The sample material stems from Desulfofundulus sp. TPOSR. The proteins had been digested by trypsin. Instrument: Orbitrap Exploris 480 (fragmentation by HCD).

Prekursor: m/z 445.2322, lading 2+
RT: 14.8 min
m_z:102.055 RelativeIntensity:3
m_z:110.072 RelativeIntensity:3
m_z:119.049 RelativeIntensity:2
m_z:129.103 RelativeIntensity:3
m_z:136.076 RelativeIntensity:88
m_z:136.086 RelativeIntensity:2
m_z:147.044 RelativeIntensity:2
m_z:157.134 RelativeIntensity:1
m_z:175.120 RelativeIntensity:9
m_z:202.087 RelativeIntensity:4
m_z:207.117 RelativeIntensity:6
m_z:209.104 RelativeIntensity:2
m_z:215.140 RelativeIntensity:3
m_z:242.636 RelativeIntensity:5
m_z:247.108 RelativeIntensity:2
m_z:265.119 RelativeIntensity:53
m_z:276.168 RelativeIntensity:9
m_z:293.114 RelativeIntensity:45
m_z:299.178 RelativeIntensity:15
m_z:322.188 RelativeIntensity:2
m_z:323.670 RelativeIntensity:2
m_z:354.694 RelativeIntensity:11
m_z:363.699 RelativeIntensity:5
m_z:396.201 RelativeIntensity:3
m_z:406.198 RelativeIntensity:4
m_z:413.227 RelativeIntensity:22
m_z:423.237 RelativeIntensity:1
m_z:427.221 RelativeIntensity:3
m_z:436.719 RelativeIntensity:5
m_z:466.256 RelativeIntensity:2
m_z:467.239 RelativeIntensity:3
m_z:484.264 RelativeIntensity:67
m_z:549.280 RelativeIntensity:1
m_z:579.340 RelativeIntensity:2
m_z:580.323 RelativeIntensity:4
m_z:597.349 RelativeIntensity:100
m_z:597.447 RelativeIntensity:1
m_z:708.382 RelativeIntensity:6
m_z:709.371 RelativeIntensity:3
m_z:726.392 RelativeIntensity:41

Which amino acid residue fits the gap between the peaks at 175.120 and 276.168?
The separation is 101.048, consistent with threonine (T) at residue mass 101.048.

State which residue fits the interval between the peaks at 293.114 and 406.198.
The observed gap, 113.084, agrees with the residue mass of leucine or isoleucine (L/I), 113.084.

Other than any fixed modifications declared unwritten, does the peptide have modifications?
The answer is no.

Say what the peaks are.
597.349 is y5; 136.076 is Y immonium; 484.264 is y4; 265.119 is a2; 293.114 is b2; 726.392 is y6; 413.227 is y3; 299.178 is y5^2; 354.694 is y6-H2O^2; 276.168 is y2; 175.120 is y1; 708.382 is y6-H2O; 436.719 is prec-NH3^2; 363.699 is y6^2; 242.636 is y4^2; 580.323 is y5-NH3; 406.198 is b3; 102.055 is E immonium; 110.072 is H immonium; 709.371 is y6-NH3; 467.239 is y4-NH3; 396.201 is y3-NH3; 209.104 is AH internal; 579.340 is y5-H2O; 322.188 is IAH internal; 466.256 is y4-H2O; 423.237 is IAHT internal

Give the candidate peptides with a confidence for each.
1) YEIAHTR (confidence 0.99)